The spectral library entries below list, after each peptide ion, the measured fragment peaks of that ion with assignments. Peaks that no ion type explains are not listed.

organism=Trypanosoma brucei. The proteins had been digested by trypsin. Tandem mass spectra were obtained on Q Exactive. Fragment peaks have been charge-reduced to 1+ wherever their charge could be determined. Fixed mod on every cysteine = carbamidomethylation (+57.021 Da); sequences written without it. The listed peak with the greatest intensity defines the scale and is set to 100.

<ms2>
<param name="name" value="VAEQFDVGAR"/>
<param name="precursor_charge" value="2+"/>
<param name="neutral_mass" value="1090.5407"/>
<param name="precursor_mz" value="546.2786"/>
<mz>101.072 102.056 120.081 129.066 143.118 171.113 175.119 201.088 303.178 402.247 517.274 664.343 774.389 775.377 792.401 921.445 992.486</mz>
<int>15 20 95 18 73 83 62 17 46 84 58 100 23 26 73 71 54</int>
<ann>"immonium Q" "immonium E" "immonium F" "internal GA" "a2" "b2" "y1" "internal AE" "y3" "y4" "y5" "y6" "y7-H2O" "y7-NH3" "y7" "y8" "y9"</ann>
</ms2>
Confidence: firm, 99%